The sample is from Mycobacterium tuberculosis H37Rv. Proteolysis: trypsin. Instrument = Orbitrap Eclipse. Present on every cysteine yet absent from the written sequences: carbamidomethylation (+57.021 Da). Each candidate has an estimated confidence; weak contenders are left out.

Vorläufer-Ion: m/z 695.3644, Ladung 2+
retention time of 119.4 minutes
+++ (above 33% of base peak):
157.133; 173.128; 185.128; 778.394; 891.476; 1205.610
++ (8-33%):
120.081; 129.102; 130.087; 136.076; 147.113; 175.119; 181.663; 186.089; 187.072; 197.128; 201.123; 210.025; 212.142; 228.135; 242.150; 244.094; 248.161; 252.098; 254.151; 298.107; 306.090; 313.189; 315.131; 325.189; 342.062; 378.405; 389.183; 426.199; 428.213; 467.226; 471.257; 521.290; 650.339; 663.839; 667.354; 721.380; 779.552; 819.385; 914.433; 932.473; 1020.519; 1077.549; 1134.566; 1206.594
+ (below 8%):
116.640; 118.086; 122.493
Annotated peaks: {"y1": 147.113, "y2": 248.161, "y5": 521.290, "y6": 650.339, "y7": 721.380, "y8": 778.394, "y9": 891.476, "y10": 1020.519, "y11": 1077.549, "y12": 1134.566, "y13": 1205.610, "b2": 185.128, "b4": 313.189, "y1-H2O": 129.102, "y1-NH3": 130.087, "a2": 157.133, "int(VT-CO)": 173.128, "int(AGG)": 186.089, "int(GE)": 187.072, "int(VT)": 201.123, "int(LGA)": 242.150, "int(GGE)": 244.094, "int(AGGE)": 315.131}
Interpretation: LAAGGELGAESSVTK
Match probability: 99%
Not ruled out: none
PTMs: none | Formula: C58H100N16O23 | Source protein: Probable acyl-CoA dehydrogenase FadE31 (fadE31, I6YGH7) | Neutral mass: 1388.714 Da